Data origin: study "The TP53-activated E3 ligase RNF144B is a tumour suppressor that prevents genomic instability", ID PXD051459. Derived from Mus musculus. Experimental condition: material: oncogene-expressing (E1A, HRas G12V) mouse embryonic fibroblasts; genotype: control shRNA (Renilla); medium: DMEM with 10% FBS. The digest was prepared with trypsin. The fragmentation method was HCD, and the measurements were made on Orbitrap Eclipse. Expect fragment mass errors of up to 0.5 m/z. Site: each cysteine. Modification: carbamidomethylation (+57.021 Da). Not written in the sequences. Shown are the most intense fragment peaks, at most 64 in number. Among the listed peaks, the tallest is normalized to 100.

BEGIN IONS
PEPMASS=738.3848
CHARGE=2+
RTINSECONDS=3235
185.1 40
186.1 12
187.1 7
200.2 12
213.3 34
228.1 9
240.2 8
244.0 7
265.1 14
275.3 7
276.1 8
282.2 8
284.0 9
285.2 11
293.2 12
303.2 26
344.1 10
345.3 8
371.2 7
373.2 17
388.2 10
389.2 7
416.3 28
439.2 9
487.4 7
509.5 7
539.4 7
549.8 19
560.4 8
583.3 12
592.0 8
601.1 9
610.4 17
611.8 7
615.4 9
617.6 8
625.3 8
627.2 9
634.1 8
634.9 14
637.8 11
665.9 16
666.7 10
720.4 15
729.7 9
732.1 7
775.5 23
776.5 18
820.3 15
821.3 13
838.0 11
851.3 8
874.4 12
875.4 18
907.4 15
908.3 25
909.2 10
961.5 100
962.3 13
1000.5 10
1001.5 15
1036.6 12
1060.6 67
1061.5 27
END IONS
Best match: STNIVSVCQAAGLR, 0.99
PTMs: only the fixed ones | Elemental formula: C60H106N20O21S | Monoisotopic mass: 1474.7562 Da | Mass error: -0.8 ppm | Explained intensity: 37% | Backbone bonds with an ion: 7 of 13 | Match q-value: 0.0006 | Protein: Phosphoribosylformylglycinamidine synthase (Pfas, Q5SUR0) | Position in protein: 101-114 | Observed mass: 1474.755 Da | Peptide ends: one end was not made by the enzyme | Residues the ladder does not order: S1-N3, Q9-A11, G12-R14
Identified fragments: 275.3 a(3)+, 285.2 b(3)-H2O+, 303.2 b(3)+, 345.3 y(3)+, 388.2 a(4)+ or y(7)++, 416.3 b(4)+ or y(4)+, 615.4 y(6)+, 729.7 prec-H2O++, 775.5 y(7)+, 874.4 y(8)+, 961.5 y(9)+, 962.3 y(9)+ isotope, 1060.6 y(10)+, 1061.5 y(10)+ isotope